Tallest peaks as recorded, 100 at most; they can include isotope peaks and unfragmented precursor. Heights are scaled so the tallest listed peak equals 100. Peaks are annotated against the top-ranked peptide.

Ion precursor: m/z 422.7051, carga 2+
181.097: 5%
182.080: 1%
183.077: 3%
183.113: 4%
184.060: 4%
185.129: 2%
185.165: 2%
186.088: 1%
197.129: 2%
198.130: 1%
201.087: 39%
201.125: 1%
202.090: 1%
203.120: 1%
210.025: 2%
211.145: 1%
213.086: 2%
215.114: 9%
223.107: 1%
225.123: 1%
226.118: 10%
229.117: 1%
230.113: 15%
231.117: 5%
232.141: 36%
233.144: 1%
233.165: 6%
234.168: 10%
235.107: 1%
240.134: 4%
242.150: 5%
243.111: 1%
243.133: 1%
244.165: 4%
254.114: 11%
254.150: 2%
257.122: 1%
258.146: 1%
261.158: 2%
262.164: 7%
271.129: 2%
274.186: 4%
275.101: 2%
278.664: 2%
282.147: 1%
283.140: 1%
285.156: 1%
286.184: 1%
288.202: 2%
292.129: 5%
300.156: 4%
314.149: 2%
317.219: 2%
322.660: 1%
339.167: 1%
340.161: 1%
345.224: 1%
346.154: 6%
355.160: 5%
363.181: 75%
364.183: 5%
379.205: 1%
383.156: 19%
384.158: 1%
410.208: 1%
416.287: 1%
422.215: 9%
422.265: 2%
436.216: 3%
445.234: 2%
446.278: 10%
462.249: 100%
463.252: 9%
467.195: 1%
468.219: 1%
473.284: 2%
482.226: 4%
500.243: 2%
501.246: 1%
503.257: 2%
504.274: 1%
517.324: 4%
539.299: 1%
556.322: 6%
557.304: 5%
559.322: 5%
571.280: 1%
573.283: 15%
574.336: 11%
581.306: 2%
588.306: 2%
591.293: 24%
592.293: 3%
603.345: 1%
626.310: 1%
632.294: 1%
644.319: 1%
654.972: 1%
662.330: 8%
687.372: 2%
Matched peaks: 232.14 = y2; 363.18 = y3; 462.25 = y4; 591.29 = y5; 662.33 = y6; 183.08 = b2; 254.11 = b3; 383.16 = b4; 482.23 = b5; 215.11 = y2-NH3; 346.15 = y3-NH3; 573.28 = y5-H2O; 644.32 = y6-H2O; 322.66 = y6-H2O^2; 226.12 = a3; 355.16 = a4; 201.09 = int. AE; 201.13 = int. EV-CO; 203.12 = int. VM-CO; 229.12 = int. EV; 231.12 = int. VM; 282.15 = int. AEV-H2O; 300.16 = int. AEV; 202.09 = int. AE isotope; 233.14 = y2 isotope; 364.18 = y3 isotope; 384.16 = b4 isotope; 463.25 = y4 isotope; 592.29 = y5 isotope
Top candidate: [Gln->pyro-Glu]-QAAEVMGR
Estimated confidence: 99%
Modifications: cyclisation to pyroglutamate on the N-terminus; Formula: C34H57N11O12S; Theoretical neutral mass: 843.3909 Da; Error: +5.6 ppm; Cleavages seen: 5 of 7; Protein match: Stalled ribosome sensor GCN1 (GCN1, Q92616); Organism: Homo sapiens; Neutral mass: 843.396 Da

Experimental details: The sample originates from Homo sapiens. Sample details: run type: fraction series; material: cell lysate tryptic digest; method: 2D SCX-RP UHPLC-MS/MS, long gradients; fraction: SCX flow-through. Protein digestion was performed with trypsin. Fragmentation was carried out by HCD.